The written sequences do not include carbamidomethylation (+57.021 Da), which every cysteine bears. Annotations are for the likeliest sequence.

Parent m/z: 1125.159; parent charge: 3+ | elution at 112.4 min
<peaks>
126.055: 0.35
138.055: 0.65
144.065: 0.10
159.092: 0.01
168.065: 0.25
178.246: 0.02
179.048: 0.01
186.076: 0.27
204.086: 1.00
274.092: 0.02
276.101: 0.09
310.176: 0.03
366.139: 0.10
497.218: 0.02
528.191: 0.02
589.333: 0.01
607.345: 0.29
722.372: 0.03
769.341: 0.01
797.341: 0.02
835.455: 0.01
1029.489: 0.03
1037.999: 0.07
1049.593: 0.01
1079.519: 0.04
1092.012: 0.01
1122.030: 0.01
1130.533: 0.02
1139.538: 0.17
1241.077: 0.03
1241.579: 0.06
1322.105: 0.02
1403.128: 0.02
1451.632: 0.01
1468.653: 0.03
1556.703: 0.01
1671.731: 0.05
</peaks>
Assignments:
m/z 310.176: y(2)+ +YK
m/z 607.345: y(5)+ +PSL
m/z 722.372: y(6)+ +D
m/z 835.455: y(7)+ +L
m/z 1049.593: y(9)+ +TL
m/z 497.218: b(3)+ +YFW
m/z 797.341: b(5)+ +YH
m/z 1468.653: b(11)+
m/z 589.333: y(5)-H2O+
m/z 1451.632: b(11)-NH3+
m/z 769.341: a(5)+
m/z 138.055: HexNAc fragment oxonium
m/z 144.065: HexNAc fragment oxonium
m/z 168.065: HexNAc-2H2O oxonium
m/z 186.076: HexNAc-H2O oxonium
m/z 204.086: HexNAc oxonium
m/z 366.139: HexHexNAc oxonium
m/z 528.191: Hex2HexNAc oxonium
m/z 1037.999: Y0++
m/z 1139.538: Y1++
m/z 1241.077: Y2++
m/z 1322.105: Y3++
m/z 1403.128: Y4++
m/z 159.092: imm(W)
m/z 1241.579: Y2++ 13C
Peptide call: YFWYHN(+1298.48)DTLLDPSLYK
Confidence: fairly confident
Mods: an N-glycan of composition HexNAc4Hex3 on N6 | Calculated mass: 3372.4596 Da | Intensity explained: 83% | Bonds covered: 7 of 15 | Species: Homo sapiens | Observed mass: 3372.455 Da | Residues the ladder does not order: Y1-W3, Y4-H5, N6-D7, T8-L9, P12-L14, Y15-K16

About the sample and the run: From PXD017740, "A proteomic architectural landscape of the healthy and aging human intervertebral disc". The sample was obtained from Homo sapiens. Conditions of this sample: material: intervertebral disc; extract: 4M guanidine hydrochloride extract, tryptic peptides; fraction: high pH reversed-phase fraction 2. The proteins were cleaved with trypsin. Which instrument and fragmentation? Orbitrap Fusion Lumos and HCD.